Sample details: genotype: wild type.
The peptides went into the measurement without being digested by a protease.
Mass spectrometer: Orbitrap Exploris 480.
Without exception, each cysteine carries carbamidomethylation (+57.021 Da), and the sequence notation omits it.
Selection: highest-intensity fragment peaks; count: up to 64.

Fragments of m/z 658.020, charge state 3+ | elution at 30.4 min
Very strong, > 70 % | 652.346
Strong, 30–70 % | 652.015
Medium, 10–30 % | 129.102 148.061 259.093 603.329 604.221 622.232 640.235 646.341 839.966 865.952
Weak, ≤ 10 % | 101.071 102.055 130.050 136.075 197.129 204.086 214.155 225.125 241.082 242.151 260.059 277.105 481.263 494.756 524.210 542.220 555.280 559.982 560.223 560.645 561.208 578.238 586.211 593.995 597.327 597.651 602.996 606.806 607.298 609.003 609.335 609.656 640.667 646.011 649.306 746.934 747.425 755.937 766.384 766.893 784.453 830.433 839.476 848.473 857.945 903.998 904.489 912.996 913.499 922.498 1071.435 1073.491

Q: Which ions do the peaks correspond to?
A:
148.061 y1 +E
277.105 y2 +E
494.756 y8(2+)
766.384 y13(2+)
830.433 y14(2+) +K
865.952 y15(2+) +A
922.498 y16(2+) +L
242.151 b2 +QL
784.453 b7
755.937 b13(2+)
848.473 b15(2+) +GQ
912.996 b16(2+) +E
130.050 y1-18
259.093 y2-18
913.499 y16-18(2+)
225.125 b2-17
746.934 b13-18(2+)
747.425 b13-17(2+)
839.476 b15-18(2+)
839.966 b15-17(2+)
903.998 b16-18(2+)
904.489 b16-17(2+)
101.071 a1
214.155 a2
652.015 p-18(3+)
652.346 p-17(3+)
102.055 immonium E

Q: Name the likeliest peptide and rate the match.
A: {"QLAKELTAEKRLEGQEE": "very high"}

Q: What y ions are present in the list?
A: y1, y2, y8, y13, y14, y15 and y16.

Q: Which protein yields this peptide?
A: Chromogranin-A (CHGA, P10645), residues 347 to 363.

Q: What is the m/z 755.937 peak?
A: The peak at m/z 755.937 is b13(2+): the first 13 residues (QLAKELTAEKRLE), charge 2+.